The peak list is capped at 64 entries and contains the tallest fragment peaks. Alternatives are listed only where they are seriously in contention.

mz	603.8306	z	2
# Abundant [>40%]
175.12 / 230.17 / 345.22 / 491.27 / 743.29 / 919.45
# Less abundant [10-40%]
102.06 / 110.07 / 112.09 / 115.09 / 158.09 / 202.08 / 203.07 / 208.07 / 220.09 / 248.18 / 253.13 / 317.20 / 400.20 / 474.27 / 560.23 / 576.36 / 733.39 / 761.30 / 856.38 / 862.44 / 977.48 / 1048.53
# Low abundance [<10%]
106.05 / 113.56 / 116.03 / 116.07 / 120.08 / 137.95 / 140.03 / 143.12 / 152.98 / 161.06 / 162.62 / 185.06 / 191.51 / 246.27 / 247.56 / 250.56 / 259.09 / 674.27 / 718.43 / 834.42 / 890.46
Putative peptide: (tmt)-SSSIEEGLR
Probability correct: 99%
Lower-ranked matches: -
Calculated mass: 1205.6455 Da
Mass error: +1.0 ppm
Bond coverage: 6 of 8
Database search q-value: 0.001
Protein match: E3 ubiquitin-protein ligase RING1 (RING1, Q06587)
Residues: 138-146
Organism: Homo sapiens
Measured neutral mass: 1205.647 Da
Termini: one end was not made by the enzyme
Residues the ladder does not order: I4-E5
Fragment assignments:
E immonium 102.06
R-NH3 immonium 112.09
y1-NH3 158.09
y1 175.12
tag ion 230.17
int(EE) 259.09
b1 317.20
y3 345.22
y4 474.27
b3 491.27
b5 733.39
b6 862.44
y8 890.46
b7 919.45

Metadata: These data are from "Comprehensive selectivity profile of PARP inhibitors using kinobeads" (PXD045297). The sample is from Homo sapiens. Experimental condition: material: lysate mix of HEK293, K-562, HepG2 cells and placenta; method: kinobeads pull-down, TMT labelled. The peptides result from digestion with trypsin.